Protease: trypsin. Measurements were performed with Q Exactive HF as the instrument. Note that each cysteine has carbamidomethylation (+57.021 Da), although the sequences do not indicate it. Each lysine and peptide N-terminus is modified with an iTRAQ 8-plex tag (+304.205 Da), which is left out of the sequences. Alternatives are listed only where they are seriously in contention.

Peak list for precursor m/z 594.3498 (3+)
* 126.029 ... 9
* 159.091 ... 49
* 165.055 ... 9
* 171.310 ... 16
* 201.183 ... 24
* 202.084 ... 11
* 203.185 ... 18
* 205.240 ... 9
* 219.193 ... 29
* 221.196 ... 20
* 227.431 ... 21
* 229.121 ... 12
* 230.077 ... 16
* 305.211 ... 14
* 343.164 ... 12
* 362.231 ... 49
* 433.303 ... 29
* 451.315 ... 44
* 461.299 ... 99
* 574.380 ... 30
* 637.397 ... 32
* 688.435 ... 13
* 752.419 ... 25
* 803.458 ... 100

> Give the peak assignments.
immonium W 159.091 | int. ND 230.077 | cleaved tag 305.211 | b1 362.231 | a2 433.303 | y1 451.315 | b2 461.299 | b3 574.380 | y2 637.397 | b4 688.435 | y3 752.419 | b5 803.458

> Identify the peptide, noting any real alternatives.
GVINDILDWK
Probability: 99%

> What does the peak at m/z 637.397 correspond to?
The signal at m/z 637.397 is annotated y2: the last 2 residues (WK), charge 1+.

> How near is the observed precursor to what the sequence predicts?
The deviation from the calculated m/z of 594.3521 is -3.9 ppm.